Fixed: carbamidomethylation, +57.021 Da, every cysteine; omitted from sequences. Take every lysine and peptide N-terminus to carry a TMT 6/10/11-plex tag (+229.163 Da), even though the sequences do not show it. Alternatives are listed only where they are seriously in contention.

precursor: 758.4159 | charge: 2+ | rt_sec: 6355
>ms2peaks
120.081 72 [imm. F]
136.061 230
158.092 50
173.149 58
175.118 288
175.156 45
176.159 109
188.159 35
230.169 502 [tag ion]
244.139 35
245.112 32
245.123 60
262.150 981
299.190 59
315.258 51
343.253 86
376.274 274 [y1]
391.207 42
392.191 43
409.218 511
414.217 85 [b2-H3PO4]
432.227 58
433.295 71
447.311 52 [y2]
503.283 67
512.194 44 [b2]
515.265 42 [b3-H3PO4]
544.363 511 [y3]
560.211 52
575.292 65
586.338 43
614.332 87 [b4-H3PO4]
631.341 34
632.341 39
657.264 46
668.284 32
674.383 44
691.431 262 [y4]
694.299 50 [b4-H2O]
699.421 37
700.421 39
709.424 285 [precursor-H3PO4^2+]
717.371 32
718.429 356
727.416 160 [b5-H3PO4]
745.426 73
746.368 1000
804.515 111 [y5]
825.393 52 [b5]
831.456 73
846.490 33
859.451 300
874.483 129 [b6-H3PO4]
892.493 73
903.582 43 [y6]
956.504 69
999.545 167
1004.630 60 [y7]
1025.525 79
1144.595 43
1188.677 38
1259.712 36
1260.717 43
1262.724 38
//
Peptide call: S(ph)DTVLFPAK (prob. 99%)
Modifications: phosphorylation on S1
Monoisotopic mass: 1514.8151 Da
Precursor error: +1.4 ppm
Share of listed intensity explained: 33%
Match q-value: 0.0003
Source protein: Protein DBF4 homolog A (DBF4, Q9UBU7)
Protein positions: 508-516
Residues the ladder does not order: S1-D2

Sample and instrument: Species of origin: Homo sapiens. The study compares the proteome and phosphoproteome of the K562 chronic myeloid leukemia cell line with an imatinib-resistant derivative (ImR), cultured with or without imatinib, to find mediators of tyrosine kinase inhibitor resistance. Further TMT plexes compare ImR cells with LIN28A shRNA knockdown against scrambled control, and K562 cells overexpressing LIN28A against empty vector. Each run is a high-pH fraction of one multiplexed TMT-11plex pool, so conditions are mixed within each run. Conditions of this sample: material: cells; medium: IMDM with GlutaMAX and 10% fetal bovine serum; extract: pSer/pThr phosphopeptides (Ti4+-IMAC). Proteolytic enzyme: trypsin. Fragmentation was carried out by HCD, with Q Exactive Plus as the instrument.